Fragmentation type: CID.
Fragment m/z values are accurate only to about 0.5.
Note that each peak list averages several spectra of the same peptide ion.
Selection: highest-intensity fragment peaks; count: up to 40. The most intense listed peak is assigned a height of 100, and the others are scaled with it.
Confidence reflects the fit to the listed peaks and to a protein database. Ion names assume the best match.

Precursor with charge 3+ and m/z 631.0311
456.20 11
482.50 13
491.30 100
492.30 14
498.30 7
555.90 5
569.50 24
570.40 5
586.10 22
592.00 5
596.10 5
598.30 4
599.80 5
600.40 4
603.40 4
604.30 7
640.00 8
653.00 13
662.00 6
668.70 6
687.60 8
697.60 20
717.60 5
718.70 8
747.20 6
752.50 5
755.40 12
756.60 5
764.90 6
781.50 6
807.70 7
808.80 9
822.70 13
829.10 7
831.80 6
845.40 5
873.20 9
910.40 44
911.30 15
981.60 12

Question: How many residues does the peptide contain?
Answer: Residues: 18.

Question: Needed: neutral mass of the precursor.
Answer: Evaluating 3 × (m/z − 1.00728) gives 1890.071 Da.

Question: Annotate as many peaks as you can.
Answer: 456.20 (y4), 569.50 (y5 +I), 755.40 (y7 +SV), 981.60 (y9 +PE), 491.30 (y9^2), 555.90 (y10^2 +E), 640.00 (y12^2 +PA), 697.60 (y13^2 +D), 498.30 (b5), 781.50 (b8 +DPA), 910.40 (b9 +E), 662.00 (b13^2), 718.70 (b14^2 +I), 873.20 (b17^2 +PVI), 482.50 (y9-H2O^2), 653.00 (b13-H2O^2), 570.40 (y5 13C), 756.60 (y7 13C), 911.30 (b9 13C)

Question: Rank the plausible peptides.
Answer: ITAIVDPAEPESVIPVIK
Reliability: high, 99%
Runners-up: nothing close

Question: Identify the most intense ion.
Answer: m/z 491.30 is y9^2: the last 9 residues (PESVIPVIK), charge 2+.

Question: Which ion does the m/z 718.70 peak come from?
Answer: The ion at m/z 718.70 is b14^2, corresponding to the first 14 residues (ITAIVDPAEPESVI), charge 2+.

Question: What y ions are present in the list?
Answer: y4, y5, y7, y9, y10, y12 and y13.

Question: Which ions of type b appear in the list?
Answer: b5, b8, b9, b13, b14 and b17.